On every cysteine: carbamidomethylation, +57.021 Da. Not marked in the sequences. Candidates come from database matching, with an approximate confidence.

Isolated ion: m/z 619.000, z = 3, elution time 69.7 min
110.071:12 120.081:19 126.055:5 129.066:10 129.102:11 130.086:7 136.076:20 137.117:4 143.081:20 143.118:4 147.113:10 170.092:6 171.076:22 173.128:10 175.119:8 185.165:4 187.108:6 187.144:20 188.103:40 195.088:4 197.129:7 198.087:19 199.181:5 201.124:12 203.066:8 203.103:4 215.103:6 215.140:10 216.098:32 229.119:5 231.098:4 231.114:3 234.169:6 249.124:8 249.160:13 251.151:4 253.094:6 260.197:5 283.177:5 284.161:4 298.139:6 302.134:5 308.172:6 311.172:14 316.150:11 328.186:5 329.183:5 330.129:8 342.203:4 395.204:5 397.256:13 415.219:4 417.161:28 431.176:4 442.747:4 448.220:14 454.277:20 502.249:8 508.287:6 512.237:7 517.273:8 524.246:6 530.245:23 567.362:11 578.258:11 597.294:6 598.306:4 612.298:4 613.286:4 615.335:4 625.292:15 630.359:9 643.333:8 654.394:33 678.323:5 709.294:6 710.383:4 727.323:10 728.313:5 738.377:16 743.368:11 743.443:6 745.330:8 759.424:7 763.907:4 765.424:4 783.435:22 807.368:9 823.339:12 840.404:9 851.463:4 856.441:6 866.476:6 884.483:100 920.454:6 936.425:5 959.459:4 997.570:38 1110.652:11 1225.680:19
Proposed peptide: NTISDVDLITESLGHIK - 0.99
PTMs: none
Matched intensity: 62%
Bond coverage: 13 of 16
Observed mass: 1853.978 Da
Labelled peaks:
147.113: y1
260.197: y2
397.256: y3
454.277: y4
567.362: y5
654.394: y6
783.435: y7
884.483: y8
442.747: y8^2
997.570: y9
1110.652: y10
1225.680: y11
763.907: y14^2
216.098: b2
329.183: b3
745.330: b7
129.102: y1-H2O
130.086: y1-NH3
765.424: y7-H2O
866.476: y8-H2O
198.087: b2-H2O
311.172: b3-H2O
612.298: b6-H2O
613.286: b6-NH3
727.323: b7-H2O
728.313: b7-NH3
840.404: b8-H2O
188.103: a2
173.128: internal IS-CO
187.108: internal DV-CO
187.144: internal TI-CO
195.088: internal GH
197.129: internal TI-H2O
201.124: internal IS
203.066: internal SD
203.103: internal TE-CO
215.103: internal DV
215.140: internal TI
229.119: internal DL
231.098: internal TE
251.151: internal HI
298.139: internal ISD-H2O
302.134: internal SDV
308.172: internal LGH
316.150: internal ISD
328.186: internal VDL
330.129: internal DVD
342.203: internal DLI
395.204: internal SLGH
415.219: internal ISDV
417.161: internal SDVD
110.071: Imm-H

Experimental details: Proteins were subjected to digestion with trypsin. Fragmentation: HCD; instrument: Orbitrap Exploris 480.